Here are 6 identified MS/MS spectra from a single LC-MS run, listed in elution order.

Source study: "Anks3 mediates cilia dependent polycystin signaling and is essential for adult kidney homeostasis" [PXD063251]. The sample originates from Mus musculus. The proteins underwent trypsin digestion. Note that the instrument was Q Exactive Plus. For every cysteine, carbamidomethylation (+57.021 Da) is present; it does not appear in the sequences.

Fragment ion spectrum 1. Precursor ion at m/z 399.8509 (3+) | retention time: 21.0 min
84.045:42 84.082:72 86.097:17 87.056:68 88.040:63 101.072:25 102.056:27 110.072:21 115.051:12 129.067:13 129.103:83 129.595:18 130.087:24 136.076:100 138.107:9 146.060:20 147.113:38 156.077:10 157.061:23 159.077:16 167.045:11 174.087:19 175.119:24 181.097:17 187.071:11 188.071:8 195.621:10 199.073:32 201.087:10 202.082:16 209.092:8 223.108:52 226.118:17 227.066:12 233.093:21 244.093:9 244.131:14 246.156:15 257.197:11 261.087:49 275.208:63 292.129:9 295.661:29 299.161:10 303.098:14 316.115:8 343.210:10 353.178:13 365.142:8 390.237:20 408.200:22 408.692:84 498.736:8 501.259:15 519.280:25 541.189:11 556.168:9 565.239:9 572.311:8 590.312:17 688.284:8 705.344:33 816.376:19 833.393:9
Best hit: NSYQDAEDKK [0.99]
Cleavages seen: 8 of 9 | From protein: Caldesmon 1 (Cald1, E9QA15) | Precursor neutral mass: 1196.531 Da | Order not shown by the fragments: N1-S2
Explained peaks: {"84.045": "immonium E-H2O", "84.082": "immonium K-NH3", "87.056": "a1", "88.040": "immonium D", "101.072": "immonium Q", "102.056": "immonium E", "129.103": "y1-H2O", "129.595": "y2-NH3^2+", "130.087": "y1-NH3", "136.076": "immonium Y", "138.107": "y2^2+", "147.113": "y1", "159.077": "DA-CO internal", "174.087": "a2", "187.071": "DA internal", "195.621": "y3^2+", "201.087": "AE internal", "202.082": "b2", "244.093": "QD internal", "244.131": "DK internal", "257.197": "y2-H2O", "275.208": "y2", "292.129": "YQ internal", "295.661": "y5^2+", "316.115": "DAE internal", "353.178": "y6^2+", "365.142": "b3", "390.237": "y3", "408.200": "y7-H2O^2+", "408.692": "y7-NH3^2+", "498.736": "y8^2+", "519.280": "y4", "572.311": "y5-H2O", "590.312": "y5", "705.344": "y6", "816.376": "y7-NH3", "833.393": "y7"}

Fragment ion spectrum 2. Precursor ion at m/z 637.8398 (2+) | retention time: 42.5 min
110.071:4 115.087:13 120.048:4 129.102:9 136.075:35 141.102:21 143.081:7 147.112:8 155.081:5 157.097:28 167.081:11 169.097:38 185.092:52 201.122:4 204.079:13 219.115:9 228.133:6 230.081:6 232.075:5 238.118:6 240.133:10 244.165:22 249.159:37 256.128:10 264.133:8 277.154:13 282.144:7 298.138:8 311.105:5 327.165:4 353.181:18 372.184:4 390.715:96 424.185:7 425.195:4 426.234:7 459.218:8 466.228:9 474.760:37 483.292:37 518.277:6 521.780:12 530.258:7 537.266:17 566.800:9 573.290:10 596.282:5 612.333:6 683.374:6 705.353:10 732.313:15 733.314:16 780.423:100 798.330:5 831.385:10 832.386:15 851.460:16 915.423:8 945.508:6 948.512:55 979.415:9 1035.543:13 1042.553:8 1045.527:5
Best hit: AAPSPAPAEPAAPK [0.99]
Cleavages seen: 10 of 13 | From protein: BAG family molecular chaperone regulator 3 (Bag3, Q9JLV1) | Precursor neutral mass: 1273.665 Da | Order not shown by the fragments: P10-A12
Explained peaks: {"115.087": "a2", "129.102": "y1-H2O", "141.102": "AP-CO internal", "143.081": "b2", "147.112": "y1", "157.097": "PS-CO internal", "167.081": "PS-H2O internal", "169.097": "AP internal", "185.092": "PS internal", "238.118": "APS-H2O internal", "240.133": "b3", "244.165": "y2", "256.128": "APS internal", "264.133": "PSP-H2O internal", "282.144": "PSP internal", "298.138": "PAE internal", "327.165": "b4", "353.181": "APSP internal", "390.715": "y8^2+", "426.234": "y9^2+", "466.228": "PAPAE internal", "474.760": "y10^2+", "483.292": "y5", "518.277": "y11^2+", "537.266": "PAEPAA internal", "566.800": "y12^2+", "612.333": "y6", "683.374": "y7", "780.423": "y8", "851.460": "y9", "948.512": "y10", "1035.543": "y11"}

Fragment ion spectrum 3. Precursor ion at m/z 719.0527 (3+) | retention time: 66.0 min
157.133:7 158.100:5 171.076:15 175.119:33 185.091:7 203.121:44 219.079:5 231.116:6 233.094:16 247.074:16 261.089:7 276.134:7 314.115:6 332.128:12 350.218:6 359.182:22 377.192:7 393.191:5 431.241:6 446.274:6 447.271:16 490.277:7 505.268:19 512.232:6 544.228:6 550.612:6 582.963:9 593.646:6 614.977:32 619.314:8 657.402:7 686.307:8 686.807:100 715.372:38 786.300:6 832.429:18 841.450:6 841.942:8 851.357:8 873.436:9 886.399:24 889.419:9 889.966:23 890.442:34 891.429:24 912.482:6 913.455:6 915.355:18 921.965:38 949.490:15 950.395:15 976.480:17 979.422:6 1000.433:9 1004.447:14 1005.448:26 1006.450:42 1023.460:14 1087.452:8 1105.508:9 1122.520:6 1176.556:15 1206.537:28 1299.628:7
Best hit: ALKPPHVILVHGEQNEM(ox)AR [0.90]
Cleavages seen: 6 of 18 | From protein: Cleavage and polyadenylation specificity factor subunit 3 (Cpsf3, Q9QXK7) | Precursor neutral mass: 2154.136 Da | Order not shown by the fragments: A1-K3, P5-V10, G12-E16, M17-A18
Explained peaks: {"157.133": "a2", "175.119": "y1", "393.191": "y3", "512.232": "y9-CH4SO^2+", "544.228": "y9^2+", "614.977": "y16^3+", "873.436": "y15^2+", "886.399": "y8-CH4SO", "889.966": "y16-CH4SO^2+", "913.455": "y16-NH3^2+", "921.965": "y16^2+", "950.395": "y8", "1023.460": "y9-CH4SO", "1087.452": "y9", "1122.520": "y10-CH4SO"}

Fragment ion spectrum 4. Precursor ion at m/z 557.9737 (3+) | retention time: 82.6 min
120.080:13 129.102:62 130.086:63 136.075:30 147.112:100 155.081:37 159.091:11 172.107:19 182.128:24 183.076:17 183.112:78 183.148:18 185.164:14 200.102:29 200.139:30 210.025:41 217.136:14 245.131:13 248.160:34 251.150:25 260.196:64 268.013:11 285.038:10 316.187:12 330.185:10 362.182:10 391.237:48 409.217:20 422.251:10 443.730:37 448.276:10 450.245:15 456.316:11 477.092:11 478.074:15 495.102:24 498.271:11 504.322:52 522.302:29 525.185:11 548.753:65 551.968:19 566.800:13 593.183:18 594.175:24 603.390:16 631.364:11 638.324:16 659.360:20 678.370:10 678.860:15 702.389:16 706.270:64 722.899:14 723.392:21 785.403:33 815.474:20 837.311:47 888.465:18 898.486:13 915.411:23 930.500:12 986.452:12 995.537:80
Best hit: QVAQLHPLSSYSITK [0.99]
Cleavages seen: 8 of 14 | From protein: Putative pre-mRNA-splicing factor ATP-dependent RNA helicase DHX32 (Dhx32, Q8BZS9) | Precursor neutral mass: 1670.899 Da | Order not shown by the fragments: Q1-V2, A3-L5, S9-Y11, S12-I13
Explained peaks: {"129.102": "y1-H2O", "130.086": "y1-NH3", "136.075": "immonium Y", "147.112": "y1", "200.139": "a2", "248.160": "y2", "330.185": "b6-H2O^2+", "409.217": "b4-H2O", "448.276": "y4", "450.245": "AQLH internal", "498.271": "y9^2+", "522.302": "b5-H2O", "551.968": "prec-H2O^3+", "566.800": "y10^2+", "659.360": "b6-H2O", "678.370": "y12-H2O^2+", "678.860": "y12-NH3^2+", "722.899": "y13^2+", "785.403": "y7", "898.486": "y8", "995.537": "y9"}

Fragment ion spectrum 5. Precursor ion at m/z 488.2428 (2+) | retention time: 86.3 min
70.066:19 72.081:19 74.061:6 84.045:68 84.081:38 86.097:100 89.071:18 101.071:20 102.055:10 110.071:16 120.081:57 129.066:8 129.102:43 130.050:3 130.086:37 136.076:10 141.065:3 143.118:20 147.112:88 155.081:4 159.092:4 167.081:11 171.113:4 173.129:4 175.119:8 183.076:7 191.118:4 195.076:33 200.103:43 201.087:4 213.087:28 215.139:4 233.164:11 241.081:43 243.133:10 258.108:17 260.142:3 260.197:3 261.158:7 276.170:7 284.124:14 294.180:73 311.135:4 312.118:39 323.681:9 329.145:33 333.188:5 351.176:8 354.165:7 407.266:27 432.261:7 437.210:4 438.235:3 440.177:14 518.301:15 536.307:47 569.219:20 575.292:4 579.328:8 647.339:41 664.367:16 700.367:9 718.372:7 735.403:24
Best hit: (pyro)-QEAQELFK [0.99]
Cleavages seen: 6 of 7 | From protein: Crooked neck-like protein 1 (Crnkl1, P63154) | Precursor neutral mass: 974.471 Da | Order not shown by the fragments: Q1-E2
Explained peaks: {"84.045": "a1", "84.081": "immonium K-NH3", "86.097": "immonium L/I", "101.071": "immonium Q", "102.055": "immonium E", "120.081": "immonium F", "129.102": "y1-H2O", "130.086": "y1-NH3", "147.112": "y1", "183.076": "EA-H2O internal", "200.103": "AQ internal", "201.087": "EA internal", "213.087": "a2", "215.139": "EL-CO internal", "233.164": "LF-CO internal", "241.081": "b2", "243.133": "EL internal", "258.108": "QE internal", "260.142": "y4-NH3^2+", "261.158": "LF internal", "276.170": "y2-H2O", "284.124": "a3", "294.180": "y2", "311.135": "EAQ-H2O internal", "312.118": "b3", "323.681": "y5-H2O^2+", "329.145": "EAQ internal", "407.266": "y3", "440.177": "b4", "518.301": "y4-H2O", "536.307": "y4", "569.219": "b5", "647.339": "y5-NH3", "664.367": "y5", "718.372": "y6-NH3", "735.403": "y6"}

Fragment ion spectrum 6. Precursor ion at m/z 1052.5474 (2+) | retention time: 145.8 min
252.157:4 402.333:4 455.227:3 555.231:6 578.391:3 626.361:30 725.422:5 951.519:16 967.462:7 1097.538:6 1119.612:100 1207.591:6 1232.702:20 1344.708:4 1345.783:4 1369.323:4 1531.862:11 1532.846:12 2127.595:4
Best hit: GSGGAGWGELLPAPEVPGPLSR [0.90]
Cleavages seen: 7 of 21 | From protein: Coiled-coil domain-containing protein 120 (Ccdc120, A2AEV7) | Precursor neutral mass: 2103.080 Da | Order not shown by the fragments: G1-W7, G8-E9, P12-A13, P14-E15, P17-R22
Explained peaks: {"555.231": "b7-H2O", "626.361": "y6", "725.422": "y7", "951.519": "y9", "967.462": "b11-H2O", "1119.612": "y11", "1232.702": "y12", "1345.783": "y13", "1531.862": "y15"}